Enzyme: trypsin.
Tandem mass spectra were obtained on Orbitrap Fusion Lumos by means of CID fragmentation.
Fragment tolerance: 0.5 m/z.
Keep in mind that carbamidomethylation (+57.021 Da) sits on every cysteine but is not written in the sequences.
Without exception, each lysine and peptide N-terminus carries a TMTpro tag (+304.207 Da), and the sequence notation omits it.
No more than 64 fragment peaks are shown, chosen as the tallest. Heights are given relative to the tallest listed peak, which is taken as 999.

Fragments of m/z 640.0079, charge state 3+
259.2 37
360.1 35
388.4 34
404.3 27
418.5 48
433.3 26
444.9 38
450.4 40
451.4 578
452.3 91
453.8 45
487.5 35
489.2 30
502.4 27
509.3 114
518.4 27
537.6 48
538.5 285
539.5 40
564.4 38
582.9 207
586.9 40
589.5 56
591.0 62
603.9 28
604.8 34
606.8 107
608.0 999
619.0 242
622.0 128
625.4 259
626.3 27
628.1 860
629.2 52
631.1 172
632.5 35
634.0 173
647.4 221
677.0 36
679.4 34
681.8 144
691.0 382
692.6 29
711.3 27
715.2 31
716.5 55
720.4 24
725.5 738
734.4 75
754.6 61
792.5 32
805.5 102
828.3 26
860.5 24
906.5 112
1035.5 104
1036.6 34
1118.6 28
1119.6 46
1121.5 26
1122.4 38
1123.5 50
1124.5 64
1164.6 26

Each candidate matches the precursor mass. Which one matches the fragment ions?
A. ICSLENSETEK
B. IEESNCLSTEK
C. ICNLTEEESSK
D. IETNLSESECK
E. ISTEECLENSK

The answer is C, ICNLTEEESSK. Count of matched b and y ions: 3 for A, 4 for B, 10 for C, 2 for D and 4 for E.

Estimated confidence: almost certain, 99%
Fragment annotation: 451.4 -> y1, 538.5 -> y2, 625.4 -> y3, 754.6 -> y4, 418.5 -> b1, 805.5 -> b4, 906.5 -> b5, 453.8 -> b5(2+), 1035.5 -> b6, 518.4 -> b6(2+), 1164.6 -> b7, 582.9 -> b7(2+), 647.4 -> b8(2+), 691.0 -> b9(2+), 734.4 -> b10(2+), 509.3 -> b6-H2O(2+), 681.8 -> b9-H2O(2+), 725.5 -> b10-H2O(2+), 634.0 -> precursor-H2O(3+), 452.3 -> y1 13C, 539.5 -> y2 13C, 626.3 -> y3 13C, 1036.6 -> b6 13C